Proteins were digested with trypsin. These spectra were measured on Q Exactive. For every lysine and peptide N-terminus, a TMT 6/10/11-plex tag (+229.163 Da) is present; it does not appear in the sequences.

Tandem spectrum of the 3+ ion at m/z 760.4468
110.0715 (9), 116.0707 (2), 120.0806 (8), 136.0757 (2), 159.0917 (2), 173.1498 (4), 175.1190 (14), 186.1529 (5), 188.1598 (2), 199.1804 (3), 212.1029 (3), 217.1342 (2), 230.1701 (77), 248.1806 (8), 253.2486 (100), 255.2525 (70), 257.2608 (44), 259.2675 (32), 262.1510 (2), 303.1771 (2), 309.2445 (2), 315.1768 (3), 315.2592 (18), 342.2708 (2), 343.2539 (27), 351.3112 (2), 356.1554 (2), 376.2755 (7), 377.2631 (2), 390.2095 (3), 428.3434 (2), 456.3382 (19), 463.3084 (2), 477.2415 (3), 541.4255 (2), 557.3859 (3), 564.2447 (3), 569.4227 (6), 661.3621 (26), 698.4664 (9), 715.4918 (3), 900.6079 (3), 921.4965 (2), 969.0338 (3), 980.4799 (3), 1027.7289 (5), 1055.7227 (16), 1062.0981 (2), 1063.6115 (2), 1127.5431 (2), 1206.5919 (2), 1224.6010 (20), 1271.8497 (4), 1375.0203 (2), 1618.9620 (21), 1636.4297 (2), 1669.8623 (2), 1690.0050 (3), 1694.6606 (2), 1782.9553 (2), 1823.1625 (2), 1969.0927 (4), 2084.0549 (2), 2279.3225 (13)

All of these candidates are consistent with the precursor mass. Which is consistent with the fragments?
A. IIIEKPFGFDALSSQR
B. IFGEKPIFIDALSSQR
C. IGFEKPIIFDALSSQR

A = IIIEKPFGFDALSSQR. b and y ions matched: 16 for A, 9 for B and 9 for C.

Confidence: near certain, 99%
Matched peaks: immonium F 120.0806 | y1+ 175.1190 | whole tag 230.1701 | y2+ 303.1771 | a1+ 315.2592 | b1+ 343.2539 | y3+ 390.2095 | a2+ 428.3434 | b2+ 456.3382 | y4+ 477.2415 | a3+ 541.4255 | internal PFGFD 564.2447 | b3+ 569.4227 | y6+ 661.3621 | b4+ 698.4664 | y15++ 969.0338 | y9+ 980.4799 | a5+ 1027.7289 | b5+ 1055.7227 | y10+ 1127.5431 | y11-H2O+ 1206.5919 | y11+ 1224.6010 | b10+ 1618.9620 | b11+ 1690.0050 | p+ 2279.3225